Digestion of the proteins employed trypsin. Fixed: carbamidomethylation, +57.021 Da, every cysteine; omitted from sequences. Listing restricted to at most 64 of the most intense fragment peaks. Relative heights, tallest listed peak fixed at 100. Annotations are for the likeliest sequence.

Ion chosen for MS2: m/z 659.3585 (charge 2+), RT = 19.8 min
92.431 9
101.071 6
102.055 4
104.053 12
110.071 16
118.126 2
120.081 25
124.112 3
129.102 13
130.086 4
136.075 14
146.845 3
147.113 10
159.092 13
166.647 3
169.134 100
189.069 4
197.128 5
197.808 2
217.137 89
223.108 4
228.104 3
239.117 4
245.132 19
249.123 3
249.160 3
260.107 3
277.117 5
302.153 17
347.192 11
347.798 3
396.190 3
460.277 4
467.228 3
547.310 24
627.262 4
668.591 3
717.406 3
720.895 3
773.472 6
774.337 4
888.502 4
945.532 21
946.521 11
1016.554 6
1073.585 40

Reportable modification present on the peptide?
The answer is no.

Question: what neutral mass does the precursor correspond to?
Neutral mass = 2 × (m/z − 1.00728) = 1316.702 Da.

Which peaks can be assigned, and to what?
102.055 = imm E | 104.053 = imm M | 129.102 = y1-H2O+ | 130.086 = y1-NH3+ | 147.113 = y1+ | 189.069 = int MG | 217.137 = a2+ | 245.132 = b2+ | 260.107 = int MGA | 302.153 = b3+ | 347.192 = y3+ | 460.277 = y4+ | 547.310 = y5+ | 773.472 = y7+ | 888.502 = y8+ | 945.532 = y9+ | 946.521 = y9+ 13C | 1016.554 = y10+ | 1073.585 = y11+

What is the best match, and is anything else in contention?
LMGAGDIISLAEK (prob. 99%)

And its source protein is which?
Signal recognition particle protein (ffh, Q9ZK62, Helicobacter pylori), residues 286 to 298.

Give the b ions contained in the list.
b2 and b3.

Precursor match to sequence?
+1.1 ppm, based on a calculated m/z of 659.3578.

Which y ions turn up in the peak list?
y1, y3, y4, y5, y7, y8, y9, y10 and y11.